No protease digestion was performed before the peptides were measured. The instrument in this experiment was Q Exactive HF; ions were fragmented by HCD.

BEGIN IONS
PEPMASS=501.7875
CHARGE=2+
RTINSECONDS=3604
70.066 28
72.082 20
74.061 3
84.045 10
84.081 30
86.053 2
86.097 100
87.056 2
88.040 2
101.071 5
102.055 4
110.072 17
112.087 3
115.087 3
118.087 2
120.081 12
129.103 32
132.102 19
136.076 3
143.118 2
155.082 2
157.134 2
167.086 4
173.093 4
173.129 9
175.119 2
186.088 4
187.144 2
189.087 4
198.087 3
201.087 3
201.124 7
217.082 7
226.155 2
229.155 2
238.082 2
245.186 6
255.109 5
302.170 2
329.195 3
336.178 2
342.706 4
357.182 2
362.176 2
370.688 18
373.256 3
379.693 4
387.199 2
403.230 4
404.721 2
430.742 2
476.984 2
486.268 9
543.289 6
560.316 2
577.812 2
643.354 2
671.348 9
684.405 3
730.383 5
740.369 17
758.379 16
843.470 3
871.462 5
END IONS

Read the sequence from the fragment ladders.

Converting the precursor at m/z 501.7875 (2+) to neutral mass gives 1001.560 Da.

For the b series, read from the N-terminus and start from a proton (1.007):
b? 387.199: +386.192 = a gap (residues unknown)
b? 486.268: +99.069 = V
b? 543.289: +57.021 = G
b? 671.348: +128.059 = Q
b? 758.379: +87.031 = S
b? 871.462: +113.083 = L/I
(MH+ - H2O) less the final b ion: 113.10 = L/I

Partial sequence: <gap 386.192>VGQSLL. L is written for L/I.

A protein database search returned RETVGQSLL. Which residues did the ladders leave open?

The gap of 386.192 is RET, calculated 386.191.
Its calculated mass is 1001.551 Da, and the precursor gives 1001.560.

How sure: 85%
Fragment annotation: y1 at 132.102; y2 at 245.186; b3 at 387.199; b4 at 486.268; b5 at 543.289; b6 at 671.348; b6^2 at 336.178; b7 at 758.379; b7^2 at 379.693; b8 at 871.462; b7-18 at 740.369; b7-18^2 at 370.688; a6 at 643.354; a7 at 730.383; a8 at 843.470; internal-TV-28 at 173.129; internal-GQ at 186.088; internal-TV at 201.124; V immonium at 72.082; T immonium at 74.061; E-18 immonium at 84.045; L/I immonium at 86.097; Q immonium at 101.071; E immonium at 102.055; R-17 immonium at 112.087